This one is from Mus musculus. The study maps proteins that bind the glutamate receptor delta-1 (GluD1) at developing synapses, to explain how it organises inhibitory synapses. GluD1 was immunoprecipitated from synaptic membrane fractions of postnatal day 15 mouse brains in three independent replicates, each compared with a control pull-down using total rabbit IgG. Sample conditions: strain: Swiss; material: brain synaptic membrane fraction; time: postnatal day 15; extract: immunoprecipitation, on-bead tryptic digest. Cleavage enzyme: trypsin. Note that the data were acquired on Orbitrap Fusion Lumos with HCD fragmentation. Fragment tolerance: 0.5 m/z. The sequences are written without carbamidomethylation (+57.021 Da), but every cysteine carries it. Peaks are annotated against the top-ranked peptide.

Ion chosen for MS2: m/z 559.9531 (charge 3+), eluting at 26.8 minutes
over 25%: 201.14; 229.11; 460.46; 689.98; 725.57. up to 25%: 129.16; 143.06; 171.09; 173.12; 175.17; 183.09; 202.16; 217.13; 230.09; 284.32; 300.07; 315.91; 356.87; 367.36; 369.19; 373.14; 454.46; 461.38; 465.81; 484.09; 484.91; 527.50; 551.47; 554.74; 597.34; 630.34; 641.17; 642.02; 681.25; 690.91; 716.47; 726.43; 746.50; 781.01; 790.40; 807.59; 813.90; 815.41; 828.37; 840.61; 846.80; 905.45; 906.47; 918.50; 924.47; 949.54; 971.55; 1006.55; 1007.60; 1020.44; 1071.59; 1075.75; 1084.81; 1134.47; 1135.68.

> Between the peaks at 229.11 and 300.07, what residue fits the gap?
A difference of 70.96 is observed; it matches alanine (A), residue mass 71.04.

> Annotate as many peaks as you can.
175.17	y1
201.14	a2
229.11	b2
300.07	b3
369.19	y3
460.46	y12(3+)
484.09	y13(3+)
641.17	y11(2+)
681.25	y12-H2O(2+) or y12-NH3(2+)
689.98	y12(2+)
716.47	y13-H2O(2+)
725.57	y13(2+)
781.01	y14-H2O(2+)
905.45	y8
906.47	y8 isotope
1006.55	y9
1007.60	y9 isotope
1134.47	y10

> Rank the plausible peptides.
VEAPFQTHTGQLGHR (0.99)

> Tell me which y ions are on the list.
y1, y3, y8, y9, y10, y11, y12 and y13.